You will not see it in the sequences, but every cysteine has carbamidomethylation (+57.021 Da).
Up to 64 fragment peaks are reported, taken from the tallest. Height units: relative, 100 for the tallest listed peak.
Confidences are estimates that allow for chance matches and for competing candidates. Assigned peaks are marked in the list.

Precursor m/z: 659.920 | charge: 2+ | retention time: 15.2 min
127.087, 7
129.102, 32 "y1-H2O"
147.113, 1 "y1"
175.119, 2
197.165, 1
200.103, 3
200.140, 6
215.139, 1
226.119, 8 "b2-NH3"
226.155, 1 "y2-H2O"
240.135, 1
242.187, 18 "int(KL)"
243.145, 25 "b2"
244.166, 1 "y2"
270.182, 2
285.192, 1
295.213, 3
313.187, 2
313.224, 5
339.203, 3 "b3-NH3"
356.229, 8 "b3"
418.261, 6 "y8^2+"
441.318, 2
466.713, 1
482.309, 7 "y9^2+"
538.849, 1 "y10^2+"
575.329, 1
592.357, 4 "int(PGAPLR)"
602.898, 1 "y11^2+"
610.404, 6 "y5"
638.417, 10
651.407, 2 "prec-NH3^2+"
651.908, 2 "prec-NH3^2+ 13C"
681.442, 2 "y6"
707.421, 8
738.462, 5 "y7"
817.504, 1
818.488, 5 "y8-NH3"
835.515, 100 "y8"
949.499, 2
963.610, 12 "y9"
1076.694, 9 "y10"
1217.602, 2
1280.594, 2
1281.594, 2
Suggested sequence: [+43.0058]-AKLKPGAPLRPK (confidence 0.99)
PTMs: carbamylation on the N-terminus; Formula: C60H107N19O14; Protein match: Filamin-A (FLNA, P21333); Protein positions: 267-278; Precursor neutral mass: 1317.825 Da; Order not shown by the fragments: P8-R10

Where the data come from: Sample source (organism): Homo sapiens. Sample details: clinical group: histologically normal; time: adult; material: natural killer cells; extract: basic reversed-phase peptide fractionation; method: basic reversed-phase fractionation, LTQ Orbitrap Elite; fraction: 14. Protein digestion was performed with trypsin. Fragmentation type: HCD.